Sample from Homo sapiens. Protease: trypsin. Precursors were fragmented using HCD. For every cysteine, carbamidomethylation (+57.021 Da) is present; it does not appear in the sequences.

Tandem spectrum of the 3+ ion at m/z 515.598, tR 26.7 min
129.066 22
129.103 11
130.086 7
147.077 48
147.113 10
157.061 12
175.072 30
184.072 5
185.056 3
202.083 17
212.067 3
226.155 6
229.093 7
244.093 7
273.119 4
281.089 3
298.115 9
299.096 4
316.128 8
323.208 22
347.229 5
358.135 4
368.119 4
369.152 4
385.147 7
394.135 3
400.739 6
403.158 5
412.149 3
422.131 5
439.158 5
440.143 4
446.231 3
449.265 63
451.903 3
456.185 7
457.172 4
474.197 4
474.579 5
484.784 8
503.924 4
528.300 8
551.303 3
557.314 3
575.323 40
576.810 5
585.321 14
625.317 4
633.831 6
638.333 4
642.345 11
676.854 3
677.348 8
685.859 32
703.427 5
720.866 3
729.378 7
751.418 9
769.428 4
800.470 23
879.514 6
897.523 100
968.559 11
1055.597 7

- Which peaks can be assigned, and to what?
  147.11,y1 +K
347.23,y3 +SL
575.32,y5 +PM
800.47,y7 +PK
400.74,y7^2+
897.52,y8 +P
449.27,y8^2+
968.56,y9 +A
484.78,y9^2+
1055.60,y10 +S
528.30,y10^2+
585.32,y11^2+ +N
642.35,y12^2+ +N
685.86,y13^2+ +S
729.38,y14^2+ +S
175.07,b2 +SS
129.10,y1-H2O
130.09,y1-NH3
557.31,y5-H2O
879.51,y8-H2O
576.81,y11-NH3^2+
633.83,y12-NH3^2+
676.85,y13-H2O^2+
677.35,y13-NH3^2+
720.87,y14-NH3^2+
157.06,b2-H2O
244.09,b3-H2O
358.14,b4-H2O
147.08,a2
184.07,int. SN-H2O
202.08,int. SN
226.16,int. PK
229.09,int. NN
273.12,int. NSA
298.12,int. SNN-H2O
316.13,int. SNN
323.21,int. PPK
403.16,int. SSNN
551.30,int. PPKPM
638.33,int. PPKPMS

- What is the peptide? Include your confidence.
  SSSNNSAPPKPMSLK
Confidence in the match: 0.99
Runners-up: none

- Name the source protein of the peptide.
  T-complex protein 10A homolog 1 (TCP10L, Q8TDR4), residues 157 to 171.